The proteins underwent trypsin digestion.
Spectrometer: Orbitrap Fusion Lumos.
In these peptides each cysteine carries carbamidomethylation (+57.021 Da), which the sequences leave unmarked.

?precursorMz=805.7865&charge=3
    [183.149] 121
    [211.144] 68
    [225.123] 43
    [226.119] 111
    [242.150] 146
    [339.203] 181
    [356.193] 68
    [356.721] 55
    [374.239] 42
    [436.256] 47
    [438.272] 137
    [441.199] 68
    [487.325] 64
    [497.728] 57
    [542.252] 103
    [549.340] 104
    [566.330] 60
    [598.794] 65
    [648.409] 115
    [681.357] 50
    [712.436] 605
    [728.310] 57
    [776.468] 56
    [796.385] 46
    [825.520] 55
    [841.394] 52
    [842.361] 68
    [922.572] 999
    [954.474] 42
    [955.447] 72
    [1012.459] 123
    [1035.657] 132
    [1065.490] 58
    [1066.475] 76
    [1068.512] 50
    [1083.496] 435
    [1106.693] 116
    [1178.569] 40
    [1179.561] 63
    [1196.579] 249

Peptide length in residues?
It contains 22 residues.

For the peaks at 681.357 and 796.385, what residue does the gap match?
The residue mass of aspartate (D) is 115.027, which matches the gap of 115.028.

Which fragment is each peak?
183.149 [int LP-CO]; 211.144 [int LP]; 225.123 [b2-NH3]; 226.119 [int PQ]; 242.150 [b2]; 339.203 [int LPQ]; 356.193 [b3]; 356.721 [y6(2+)]; 374.239 [y3]; 436.256 [int PLPQ]; 438.272 [int PQLV]; 441.199 [int PDLD]; 487.325 [y4]; 549.340 [int PLPQL]; 566.330 [int PQLVQ]; 648.409 [int PLPQLV]; 681.357 [b6]; 712.436 [y6]; 796.385 [b7]; 825.520 [y7]; 922.572 [y8]; 1012.459 [b9]; 1035.657 [y9]; 1065.490 [b10-H2O]; 1066.475 [b10-NH3]; 1083.496 [b10]; 1106.693 [y10]; 1178.569 [b11-H2O]; 1179.561 [b11-NH3]; 1196.579 [b11]

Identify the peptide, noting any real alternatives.
LQNPDLDSEALLALPLPQLVQK - high